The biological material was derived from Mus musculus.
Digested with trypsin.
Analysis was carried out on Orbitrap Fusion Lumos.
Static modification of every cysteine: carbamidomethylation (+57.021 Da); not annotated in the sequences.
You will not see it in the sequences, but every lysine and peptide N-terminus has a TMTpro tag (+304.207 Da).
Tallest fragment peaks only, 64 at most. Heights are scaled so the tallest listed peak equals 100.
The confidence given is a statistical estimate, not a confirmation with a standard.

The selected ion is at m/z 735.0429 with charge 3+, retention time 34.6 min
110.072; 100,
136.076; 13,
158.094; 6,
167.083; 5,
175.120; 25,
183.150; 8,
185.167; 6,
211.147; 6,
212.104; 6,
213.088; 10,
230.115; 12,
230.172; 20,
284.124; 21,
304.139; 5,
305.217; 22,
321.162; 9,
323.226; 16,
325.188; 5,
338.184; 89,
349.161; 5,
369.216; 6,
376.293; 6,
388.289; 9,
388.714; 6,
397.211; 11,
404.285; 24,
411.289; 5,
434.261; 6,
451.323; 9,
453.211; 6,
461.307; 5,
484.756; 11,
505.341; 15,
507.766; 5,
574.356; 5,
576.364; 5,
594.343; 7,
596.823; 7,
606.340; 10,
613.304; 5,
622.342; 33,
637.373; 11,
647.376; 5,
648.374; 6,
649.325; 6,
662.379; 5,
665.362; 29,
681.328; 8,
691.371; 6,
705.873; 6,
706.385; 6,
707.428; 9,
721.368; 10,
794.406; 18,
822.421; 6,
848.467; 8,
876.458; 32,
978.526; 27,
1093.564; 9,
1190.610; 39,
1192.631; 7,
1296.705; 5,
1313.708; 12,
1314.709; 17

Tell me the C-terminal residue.
R = arginine.

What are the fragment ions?
175.120 is y1; 338.184 is y2; 453.211 is y3; 681.328 is y5; 794.406 is y6; 978.526 is y8; 1093.564 is y9; 1190.610 is y10; 721.368 is y12++; 404.285 is b1; 505.341 is b2; 665.362 is b3; 876.458 is b5; 613.304 is b8++; 158.094 is y1-NH3; 321.162 is y2-NH3; 376.293 is a1; 637.373 is a3; 848.467 is a5; 212.104 is int PN; 213.088 is int PD; 284.124 is int PDA; 349.161 is int PNH; 397.211 is int PDAI; 110.072 is Imm-H; 136.076 is Imm-Y; 305.217 is intact tag

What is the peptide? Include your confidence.
VTCPNHPDAILVEDYR (prob. 99%)

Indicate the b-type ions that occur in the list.
b1, b2, b3, b5 and b8.